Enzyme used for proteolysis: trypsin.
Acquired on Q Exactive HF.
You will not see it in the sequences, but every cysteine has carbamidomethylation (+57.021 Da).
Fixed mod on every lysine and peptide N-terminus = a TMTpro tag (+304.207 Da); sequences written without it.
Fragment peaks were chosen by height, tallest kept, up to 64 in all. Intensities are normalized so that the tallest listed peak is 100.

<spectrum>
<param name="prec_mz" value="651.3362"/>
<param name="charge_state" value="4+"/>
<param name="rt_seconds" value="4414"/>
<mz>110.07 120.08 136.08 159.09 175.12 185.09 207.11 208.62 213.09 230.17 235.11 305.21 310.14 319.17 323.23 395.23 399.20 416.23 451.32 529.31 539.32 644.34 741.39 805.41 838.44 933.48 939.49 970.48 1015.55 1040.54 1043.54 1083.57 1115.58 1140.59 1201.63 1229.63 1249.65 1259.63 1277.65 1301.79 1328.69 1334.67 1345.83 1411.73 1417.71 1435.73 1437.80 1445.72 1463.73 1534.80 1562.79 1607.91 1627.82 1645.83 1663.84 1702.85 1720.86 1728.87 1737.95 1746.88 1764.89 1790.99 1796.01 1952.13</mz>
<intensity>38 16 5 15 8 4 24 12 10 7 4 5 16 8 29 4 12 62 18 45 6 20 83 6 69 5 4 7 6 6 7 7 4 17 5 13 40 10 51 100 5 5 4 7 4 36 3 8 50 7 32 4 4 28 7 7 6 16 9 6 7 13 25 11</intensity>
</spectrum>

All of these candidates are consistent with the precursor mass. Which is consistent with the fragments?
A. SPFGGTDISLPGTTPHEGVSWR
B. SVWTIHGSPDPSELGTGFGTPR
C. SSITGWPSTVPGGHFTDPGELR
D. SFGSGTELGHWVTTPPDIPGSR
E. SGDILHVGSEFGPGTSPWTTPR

Best fit: D

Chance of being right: 0.99
Marked peaks: {"imm(H)": 110.07, "imm(F)": 120.08, "imm(W)": 159.09, "y1": 175.12, "int(PD-CO)": 185.09, "y4++": 208.62, "int(PD)": 213.09, "intact tag": 305.21, "int(PPD)": 310.14, "y3": 319.17, "y4-NH3": 399.20, "y4": 416.23, "y5": 529.31, "b2": 539.32, "y6": 644.34, "y7": 741.39, "y8": 838.44, "y9": 939.49, "b7": 970.48, "y10": 1040.54, "b8": 1083.57, "b9": 1140.59, "a10": 1249.65, "b10-H2O": 1259.63, "b10": 1277.65, "a11": 1435.73, "b11-H2O": 1445.72, "b11": 1463.73, "a12": 1534.80, "b12": 1562.79, "b13-H2O": 1645.83, "b13": 1663.84, "b14-H2O": 1746.88, "b14": 1764.89}